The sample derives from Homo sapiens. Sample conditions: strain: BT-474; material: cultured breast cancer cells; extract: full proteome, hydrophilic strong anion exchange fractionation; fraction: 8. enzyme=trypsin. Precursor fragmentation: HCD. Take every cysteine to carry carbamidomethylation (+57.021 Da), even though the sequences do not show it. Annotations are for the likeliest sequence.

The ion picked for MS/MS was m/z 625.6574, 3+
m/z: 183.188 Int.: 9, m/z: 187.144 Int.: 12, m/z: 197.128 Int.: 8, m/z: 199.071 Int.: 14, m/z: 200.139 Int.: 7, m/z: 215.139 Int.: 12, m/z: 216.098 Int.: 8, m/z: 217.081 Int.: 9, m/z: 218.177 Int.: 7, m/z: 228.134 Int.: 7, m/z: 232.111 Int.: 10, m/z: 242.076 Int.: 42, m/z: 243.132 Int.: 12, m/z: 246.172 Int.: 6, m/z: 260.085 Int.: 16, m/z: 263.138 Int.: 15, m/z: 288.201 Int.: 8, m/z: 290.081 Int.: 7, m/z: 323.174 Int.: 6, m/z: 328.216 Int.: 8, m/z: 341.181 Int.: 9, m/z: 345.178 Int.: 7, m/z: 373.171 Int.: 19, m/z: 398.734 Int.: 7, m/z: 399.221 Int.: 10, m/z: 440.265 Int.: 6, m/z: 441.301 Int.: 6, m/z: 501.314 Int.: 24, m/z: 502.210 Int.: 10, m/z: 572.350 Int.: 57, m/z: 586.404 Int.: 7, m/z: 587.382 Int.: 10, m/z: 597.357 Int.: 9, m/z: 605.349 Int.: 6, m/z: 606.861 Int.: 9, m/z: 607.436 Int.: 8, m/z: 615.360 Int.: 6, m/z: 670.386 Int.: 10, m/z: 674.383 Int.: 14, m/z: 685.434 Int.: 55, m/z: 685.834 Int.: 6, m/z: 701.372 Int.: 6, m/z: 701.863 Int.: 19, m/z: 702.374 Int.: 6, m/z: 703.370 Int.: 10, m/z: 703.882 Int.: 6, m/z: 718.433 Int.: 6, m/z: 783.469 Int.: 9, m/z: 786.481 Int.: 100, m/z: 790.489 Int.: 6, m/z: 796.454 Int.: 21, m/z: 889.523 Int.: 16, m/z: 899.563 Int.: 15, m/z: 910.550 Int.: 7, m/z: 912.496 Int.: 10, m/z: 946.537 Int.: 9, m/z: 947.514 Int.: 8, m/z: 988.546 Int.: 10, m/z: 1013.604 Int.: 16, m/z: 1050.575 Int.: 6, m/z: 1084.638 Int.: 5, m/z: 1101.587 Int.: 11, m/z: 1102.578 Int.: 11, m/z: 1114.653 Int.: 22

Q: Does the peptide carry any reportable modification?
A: Yes. The peptide carries the following: carbamylation on the N-terminus.

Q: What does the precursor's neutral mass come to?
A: In daltons, 1873.950, from (m/z − 1.00728) × 3.

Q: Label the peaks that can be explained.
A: 187.144 (int IT-CO), 197.128 (int IT-H2O), 200.139 (int NI-CO), 215.139 (int IT), 216.098 (int TN), 228.134 (int NI), 242.076 (b2-H2O), 243.132 (int EL), 260.085 (b2), 288.201 (y2), 290.081 (int EC), 345.178 (a3), 373.171 (b3), 501.314 (y4), 502.210 (b4), 572.350 (y5), 685.434 (y6), 786.481 (y7), 899.563 (y8), 1013.604 (y9), 1114.653 (y10)

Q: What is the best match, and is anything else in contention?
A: [Carbamyl]-SELECVTNITLANVIR - confident, 99%

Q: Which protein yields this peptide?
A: Actin-binding protein WASF2 (WASF2, Q9Y6W5), residues 23 to 38.

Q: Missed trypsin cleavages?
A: None present.

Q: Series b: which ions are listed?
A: b2, b3 and b4.

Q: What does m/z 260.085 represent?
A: m/z 260.085 is due to b2, that is, the first 2 residues (SE), charge 1+.